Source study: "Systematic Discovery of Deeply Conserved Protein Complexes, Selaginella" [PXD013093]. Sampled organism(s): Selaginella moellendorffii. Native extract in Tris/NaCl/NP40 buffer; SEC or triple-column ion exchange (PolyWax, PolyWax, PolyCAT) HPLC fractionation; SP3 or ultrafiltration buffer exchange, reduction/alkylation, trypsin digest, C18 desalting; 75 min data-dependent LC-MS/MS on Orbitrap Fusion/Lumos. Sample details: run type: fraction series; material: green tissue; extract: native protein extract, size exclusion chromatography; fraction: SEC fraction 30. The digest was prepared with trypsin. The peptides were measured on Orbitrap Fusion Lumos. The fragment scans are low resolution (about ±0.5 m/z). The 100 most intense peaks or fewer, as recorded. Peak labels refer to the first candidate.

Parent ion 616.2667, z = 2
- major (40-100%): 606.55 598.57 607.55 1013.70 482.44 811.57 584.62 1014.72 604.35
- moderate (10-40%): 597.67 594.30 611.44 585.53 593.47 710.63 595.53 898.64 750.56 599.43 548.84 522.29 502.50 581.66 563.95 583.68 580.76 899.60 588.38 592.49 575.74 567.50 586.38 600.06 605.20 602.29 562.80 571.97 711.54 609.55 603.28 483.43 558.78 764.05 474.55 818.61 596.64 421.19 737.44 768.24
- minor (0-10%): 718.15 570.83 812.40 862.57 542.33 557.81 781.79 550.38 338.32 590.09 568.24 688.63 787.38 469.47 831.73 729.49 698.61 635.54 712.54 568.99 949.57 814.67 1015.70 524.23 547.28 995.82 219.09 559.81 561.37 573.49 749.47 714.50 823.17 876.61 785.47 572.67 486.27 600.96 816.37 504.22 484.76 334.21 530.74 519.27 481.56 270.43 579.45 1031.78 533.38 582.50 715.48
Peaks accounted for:
* 334.21 = b(3)
* 338.32 = y(2)
* 421.19 = b(4)
* 482.44 = y(4)
* 483.43 = y(4) 13C
* 522.29 = b(5)
* 593.47 = y(5)-18 or a(6)
* 611.44 = y(5)
* 710.63 = y(6)
* 711.54 = y(6) 13C
* 750.56 = b(7)
* 811.57 = y(7)
* 812.40 = y(7) 13C
* 876.61 = b(9)-18
* 898.64 = y(8)
* 899.60 = y(8) 13C
* 1013.70 = y(9)
Sequence: AM(ox)DSTVEGSYR
How sure: very strong
Other possibilities: none close
Modifications: oxidation on M2 | Monoisotopic mass: 1230.5187 Da | Share of listed intensity explained: 25% | Taxon: Selaginella moellendorffii | Termini: one end was not made by the enzyme | Residues the ladder does not order: A1-M2, G8-S9, Y10-R11